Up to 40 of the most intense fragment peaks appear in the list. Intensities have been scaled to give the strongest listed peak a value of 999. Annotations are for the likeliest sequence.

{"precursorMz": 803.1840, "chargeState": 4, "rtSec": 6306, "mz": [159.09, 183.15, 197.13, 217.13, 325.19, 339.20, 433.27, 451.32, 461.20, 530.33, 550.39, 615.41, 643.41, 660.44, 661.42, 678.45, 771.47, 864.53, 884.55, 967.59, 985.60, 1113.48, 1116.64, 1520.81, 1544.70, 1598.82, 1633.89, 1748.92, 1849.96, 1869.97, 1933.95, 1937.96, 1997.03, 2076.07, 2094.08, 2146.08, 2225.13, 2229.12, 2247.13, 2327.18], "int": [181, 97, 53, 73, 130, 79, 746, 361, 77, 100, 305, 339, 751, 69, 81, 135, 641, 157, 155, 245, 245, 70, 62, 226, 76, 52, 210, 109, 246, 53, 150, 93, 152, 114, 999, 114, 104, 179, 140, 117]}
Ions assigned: 451.32 = y1 +K[TMTpro] | 550.39 = y2 +V | 678.45 = y3 +Q | 864.53 = y4 +W | 1520.81 = y10 | 1633.89 = y11 +I | 1748.92 = y12 +D | 1849.96 = y13 +T | 1997.03 = y14 +F | 2094.08 = y15 +P | 2225.13 = y16 +M | 433.27 = b1 +[TMTpro]-Q | 530.33 = b2 +P | 643.41 = b3 +I | 771.47 = b4 +Q | 884.55 = b5 +I | 985.60 = b6 +T | 1116.64 = b7 +M | 2146.08 = b16 | 2247.13 = b17 +T | 660.44 = y3-H2O | 661.42 = y3-NH3 | 2076.07 = y15-H2O | 967.59 = b6-H2O | 2229.12 = b17-H2O | 615.41 = a3 | 339.20 = int. PIQ | 461.20 = int. PFTD | 159.09 = immonium W
Best candidate: [TMTpro]-QPIQITMPFTDIGTFETVWQVK[TMTpro], carrying a sodium ion in place of a proton (+21.982 Da) at an undetermined site
Chance of being right: 0.90
From protein: CB1 cannabinoid receptor-interacting protein 1 (Cnrip1, Q5M7A7); Protein positions: 103-124

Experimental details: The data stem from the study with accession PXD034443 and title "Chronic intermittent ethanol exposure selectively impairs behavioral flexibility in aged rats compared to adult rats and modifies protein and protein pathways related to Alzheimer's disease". The sample under study is from Rattus norvegicus. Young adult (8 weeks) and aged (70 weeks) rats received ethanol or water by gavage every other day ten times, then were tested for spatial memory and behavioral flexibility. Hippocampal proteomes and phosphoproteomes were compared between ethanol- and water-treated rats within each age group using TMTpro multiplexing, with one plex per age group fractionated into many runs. Recorded for this sample: material: hippocampus; time: aged (70 weeks old at start); tmt mix: ethanol gavage and water gavage rats; fraction: 15. Peptides were generated by digestion with trypsin. Data were collected on Q Exactive HF.